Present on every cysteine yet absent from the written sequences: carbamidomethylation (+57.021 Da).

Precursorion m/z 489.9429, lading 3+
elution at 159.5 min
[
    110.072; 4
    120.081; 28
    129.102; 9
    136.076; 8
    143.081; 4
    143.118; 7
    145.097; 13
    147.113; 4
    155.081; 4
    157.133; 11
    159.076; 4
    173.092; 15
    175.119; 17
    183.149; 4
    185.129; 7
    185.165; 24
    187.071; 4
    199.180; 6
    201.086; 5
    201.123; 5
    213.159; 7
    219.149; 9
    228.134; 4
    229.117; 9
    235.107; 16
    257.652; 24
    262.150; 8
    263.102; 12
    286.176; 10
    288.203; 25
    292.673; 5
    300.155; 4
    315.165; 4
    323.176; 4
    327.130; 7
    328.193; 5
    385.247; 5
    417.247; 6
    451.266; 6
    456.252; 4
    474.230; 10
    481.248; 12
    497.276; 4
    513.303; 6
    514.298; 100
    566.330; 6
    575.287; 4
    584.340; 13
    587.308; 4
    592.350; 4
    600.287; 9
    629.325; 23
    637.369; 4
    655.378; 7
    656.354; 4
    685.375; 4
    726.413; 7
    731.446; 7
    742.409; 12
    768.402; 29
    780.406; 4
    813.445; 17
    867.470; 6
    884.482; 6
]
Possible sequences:
* TALVQAAALDPELR | firm
Modifications: none
Elemental formula: C64H110N18O21
Share of listed intensity explained: 61%
Order taken from the database: T1-A2
Marked peaks:
int AA 143.081
a2 145.097
b2-H2O 155.081
int AL-CO 157.133
b2 173.092
y1 175.119
int AL 185.129
int LV-CO 185.165
int LD-CO 201.123
int LV 213.159
int VQ 228.134
int LD 229.117
y4++ 257.652
b3 286.176
y2 288.203
int ALD 300.155
y5++ 315.165
b4 385.247
y3 417.247
y4-NH3 497.276
b5 513.303
y4 514.298
b6-H2O 566.330
b6 584.340
y5 629.325
b7-H2O 637.369
b7 655.378
b8 726.413
y6 742.409
y7 813.445
y8 884.482

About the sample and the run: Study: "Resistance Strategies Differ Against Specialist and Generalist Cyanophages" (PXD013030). Sample conditions: organism: Synechococcus; treatment: cyanophage infection. The peptides come from proteins digested with trypsin. The fragmentation method was HCD, and the measurements were made on Q Exactive.